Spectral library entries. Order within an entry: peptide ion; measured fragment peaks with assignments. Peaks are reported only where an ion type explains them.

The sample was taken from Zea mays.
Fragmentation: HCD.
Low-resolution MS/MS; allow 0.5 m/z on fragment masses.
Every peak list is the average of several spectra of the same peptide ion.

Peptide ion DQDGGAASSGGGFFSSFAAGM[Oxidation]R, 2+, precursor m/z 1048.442
"399.21","127"(b4-NH3) "416.27","248"(b4) "455.25","113"(b5-H2O) "456.23","155"(b5-NH3) "473.24","177"(b5)
"521.33","517"(y5) "527.30","211"(b6-NH3) "597.36","311"(b7-H2O) "668.40","288"(y6) "755.44","419"(y7)
"842.50","687"(y8) "843.61","221"(y8 isotope) "989.55","704"(y9) "990.57","241"(y9 isotope) "1136.58","222"(y10)
"1137.62","150"(y10 isotope) "1250.63","357"(y12) "1307.67","765"(y13) "1308.65","586"(y13 isotope) "1394.73","728"(y14)
"1395.71","501"(y14 isotope) "1481.77","999"(y15) "1482.76","656"(y15 isotope) "1552.74","541"(y16) "1553.83","321"(y16 isotope)
Estimated confidence: 0.99

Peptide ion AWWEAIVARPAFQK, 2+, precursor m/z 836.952
"147.11","194"(y1) "159.07","824"(immonium W) "230.16","254"(a2) "258.14","610"(b2) "444.23","295"(b3)
"515.32","118"(y9^2) "550.94","173"(y10^2) "573.33","237"(b4) "590.40","315"(y5) "644.43","232"(b5)
"708.66","436"(y12^2) "729.56","125"(y6-NH3 or a6) "746.55","224"(y6) "757.56","138"(b6) "801.63","188"(y13^2)
"817.55","605"(y7) "818.53","255"(y7 isotope) "899.59","118"(y8-NH3 or a8) "916.62","999"(y8) "917.60","274"(y8 isotope)
"1029.68","683"(y9) "1030.77","245"(y9 isotope) "1083.65","279"(b9) "1084.69","162"(b9 isotope) "1100.70","774"(y10)
"1101.68","445"(y10 isotope) "1229.80","669"(y11) "1230.76","267"(y11 isotope) "1398.77","137"(b12) "1415.84","370"(y12)
"1416.86","215"(y12 isotope)
Estimated confidence: 0.99

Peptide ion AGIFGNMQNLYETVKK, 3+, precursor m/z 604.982
"135.98","796"(immonium Y) "147.13","397"(y1) "242.16","169"(b3) "275.24","181"(y2) "446.37","221"(b5)
"475.40","219"(y4) "712.91","420"(y12^2) "767.53","391"(y6) "768.62","168"(y6 isotope) "786.54","999"(y13^2)
"880.61","200"(y7) "994.64","388"(y8) "1122.68","181"(y9)
Estimated confidence: 0.99

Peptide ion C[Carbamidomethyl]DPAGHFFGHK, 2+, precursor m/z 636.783
"147.13","395"(y1) "415.35","177"(y7^2) "450.86","123"(y8^2) "470.35","84"(y4-H2O) "488.39","234"(y4)
"499.46","999"(y9^2) "754.47","104"(y6-H2O) "772.48","237"(y6) "773.53","95"(y6 isotope) "829.52","382"(y7)
"830.54","132"(y7 isotope) "900.52","218"(y8) "901.59","64"(y8 isotope)
Estimated confidence: 0.99